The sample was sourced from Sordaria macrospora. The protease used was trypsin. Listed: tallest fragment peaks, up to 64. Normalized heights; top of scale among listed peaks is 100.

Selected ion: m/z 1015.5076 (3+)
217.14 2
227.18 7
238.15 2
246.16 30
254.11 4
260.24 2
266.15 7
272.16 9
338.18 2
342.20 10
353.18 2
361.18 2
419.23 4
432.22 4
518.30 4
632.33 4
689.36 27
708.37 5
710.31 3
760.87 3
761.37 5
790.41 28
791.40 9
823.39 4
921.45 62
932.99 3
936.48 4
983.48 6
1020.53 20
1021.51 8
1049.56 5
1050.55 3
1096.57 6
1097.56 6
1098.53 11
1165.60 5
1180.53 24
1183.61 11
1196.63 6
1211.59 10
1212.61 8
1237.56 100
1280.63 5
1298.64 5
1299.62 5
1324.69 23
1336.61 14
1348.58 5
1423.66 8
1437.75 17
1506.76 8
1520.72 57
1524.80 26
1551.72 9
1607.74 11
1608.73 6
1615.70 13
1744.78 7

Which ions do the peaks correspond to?
246.16 is y2 +AR; 361.18 is y3 +D; 432.22 is y4 +A; 632.33 is y6 +SI; 689.36 is y7 +G; 790.41 is y8 +T; 921.45 is y9 +M; 1020.53 is y10 +V; 1180.53 is y11 +C[Carbamidomethyl]; 1237.56 is y12 +G; 1336.61 is y13 +V; 1423.66 is y14 +S; 1520.72 is y15 +P; 760.87 is y15(2+); 1607.74 is y16 +S; 227.18 is b2 +LI; 342.20 is b3 +D; 936.48 is b9; 1049.56 is b10 +I; 1196.63 is b11 +F; 1324.69 is b12 +Q; 1437.75 is b13 +I; 1524.80 is b14 +S; 932.99 is b18(2+); 1298.64 is b25-NH3(2+); 272.16 is int(SIA); 338.18 is int(SHI)

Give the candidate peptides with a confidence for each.
1. LIDPSSVSHIFQISPSVGC[Carbamidomethyl]VMTGSIADAR (prob. 99%)